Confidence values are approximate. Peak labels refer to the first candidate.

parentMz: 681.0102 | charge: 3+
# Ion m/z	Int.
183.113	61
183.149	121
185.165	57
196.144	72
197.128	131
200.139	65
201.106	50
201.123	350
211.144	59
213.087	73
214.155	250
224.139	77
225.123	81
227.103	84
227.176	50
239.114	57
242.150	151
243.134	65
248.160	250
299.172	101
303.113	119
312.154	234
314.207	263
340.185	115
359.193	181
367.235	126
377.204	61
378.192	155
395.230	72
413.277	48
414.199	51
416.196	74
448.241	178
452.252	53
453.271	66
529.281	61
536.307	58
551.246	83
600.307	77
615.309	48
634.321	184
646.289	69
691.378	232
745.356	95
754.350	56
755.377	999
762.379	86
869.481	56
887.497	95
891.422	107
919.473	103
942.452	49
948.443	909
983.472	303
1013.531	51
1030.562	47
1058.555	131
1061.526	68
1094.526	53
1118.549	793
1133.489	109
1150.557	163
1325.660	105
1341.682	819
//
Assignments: 303.113 y2 +M[Oxidation]H, 416.196 y3 +L, 529.281 y4 +L, 755.377 y6 +PE, 378.192 y6(2+), 983.472 y8 +PM, 201.123 b2 +SI, 314.207 b3 +L, 413.277 b4 +V, 887.497 b8, 1058.555 b10 +GN, 239.114 y2-CH4SO, 691.378 y6-CH4SO, 919.473 y8-CH4SO, 183.113 b2-H2O, 869.481 b8-H2O, 1030.562 a10, 340.185 PEL internal, 414.199 LEGN internal, 453.271 PELL internal, 600.307 PELLM[Oxidation] internal
Call: SILVTMLEGNPMPELLM[Oxidation]H (secure, 98%)
Molecular formula: C89H149N21O27S3 | Theoretical neutral mass: 2040.0094 Da | Precursor error: -0.3 ppm | Matched intensity: 35% | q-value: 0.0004 | Source protein: Coatomer subunit beta (SEC26, P41810) | Protein positions: 46-63 | Organism: Saccharomyces cerevisiae

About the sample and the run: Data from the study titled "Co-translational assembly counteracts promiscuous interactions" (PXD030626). Sample species: Saccharomyces cerevisiae. Sample details: material: affinity pull-down eluate. Peptides were generated by digestion with trypsin. Mass spectrometer used: Orbitrap Fusion Lumos. Where isotope peaks gave a fragment's charge, it was converted to its singly charged m/z.